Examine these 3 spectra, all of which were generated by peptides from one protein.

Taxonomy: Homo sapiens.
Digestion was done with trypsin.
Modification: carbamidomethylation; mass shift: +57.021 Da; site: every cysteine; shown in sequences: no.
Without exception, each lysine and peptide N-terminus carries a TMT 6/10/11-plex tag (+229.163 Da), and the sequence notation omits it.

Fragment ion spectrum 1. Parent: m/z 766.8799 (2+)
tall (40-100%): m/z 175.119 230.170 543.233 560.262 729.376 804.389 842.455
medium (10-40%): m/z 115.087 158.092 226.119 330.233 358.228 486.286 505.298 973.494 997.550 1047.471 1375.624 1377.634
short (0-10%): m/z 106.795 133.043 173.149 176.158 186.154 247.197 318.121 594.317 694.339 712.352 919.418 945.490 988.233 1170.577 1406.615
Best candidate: QQQDLMPQCR
Certainty: 99%
Alternatives: nothing close
Identified fragments: 133.043 immonium C(cam) | 158.092 y1-NH3+ | 175.119 y1+ | 226.119 internal-PQ | 230.170 cleaved tag | 318.121 y2-NH3+ | 330.233 a1+ | 358.228 b1+ | 486.286 b2+ | 543.233 y4-NH3+ | 560.262 y4+ | 712.352 b4-NH3+ | 729.376 b4+ | 804.389 y6+ | 842.455 b5+ | 919.418 y7+ | 973.494 b6+ | 1047.471 y8+

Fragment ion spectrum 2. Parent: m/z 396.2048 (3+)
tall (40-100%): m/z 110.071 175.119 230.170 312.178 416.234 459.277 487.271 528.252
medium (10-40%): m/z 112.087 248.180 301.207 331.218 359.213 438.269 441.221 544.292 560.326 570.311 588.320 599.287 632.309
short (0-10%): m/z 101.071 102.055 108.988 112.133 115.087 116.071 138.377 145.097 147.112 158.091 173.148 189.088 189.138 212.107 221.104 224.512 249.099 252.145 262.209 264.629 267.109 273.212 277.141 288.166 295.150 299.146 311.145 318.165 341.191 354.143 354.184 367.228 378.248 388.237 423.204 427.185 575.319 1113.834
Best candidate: EGATASEHR
Certainty: 99%
Alternatives: nothing close
Identified fragments: 102.055 immonium E | 110.071 immonium H | 112.087 immonium R-NH3 | 158.091 y1-NH3+ | 175.119 y1+ | 212.107 y3-H2O++ | 230.170 cleaved tag | 249.099 internal-EH-H2O | 264.629 y4++ | 267.109 internal-EH | 295.150 y2-NH3+ | 312.178 y2+ | 331.218 a1+ | 354.143 internal-SEH | 359.213 b1+ | 388.237 a2+ | 416.234 b2+ | 441.221 y3+ | 459.277 a3+ | 487.271 b3+ | 528.252 y4+ | 560.326 a4+ | 570.311 b4-H2O+ | 588.320 b4+ | 599.287 y5+

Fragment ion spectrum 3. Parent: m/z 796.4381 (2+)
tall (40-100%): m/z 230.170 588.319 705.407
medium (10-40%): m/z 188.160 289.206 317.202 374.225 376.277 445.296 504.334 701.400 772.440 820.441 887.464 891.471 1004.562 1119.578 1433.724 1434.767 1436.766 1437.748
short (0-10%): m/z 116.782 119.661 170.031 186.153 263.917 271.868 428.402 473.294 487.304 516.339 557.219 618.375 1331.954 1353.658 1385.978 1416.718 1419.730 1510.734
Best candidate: SGVDLADSNQK
Certainty: 99%
Alternatives: nothing close
Identified fragments: 230.170 cleaved tag | 289.206 a1+ | 317.202 b1+ | 374.225 b2+ | 376.277 y1+ | 445.296 a3+ | 473.294 b3+ | 487.304 y2-NH3+ | 504.334 y2+ | 588.319 b4+ | 618.375 y3+ | 701.400 b5+ | 705.407 y4+ | 772.440 b6+ | 820.441 y5+ | 887.464 b7+ | 891.471 y6+ | 1004.562 y7+ | 1119.578 y8+

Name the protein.
Vascular endothelial growth factor receptor 3 (FLT4, P35916).

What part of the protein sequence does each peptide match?
QQQDLMPQCR (478-487), SGVDLADSNQK (722-732), EGATASEHR (883-891).

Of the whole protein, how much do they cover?
They account for 30 of the protein's 1363 residues (2%).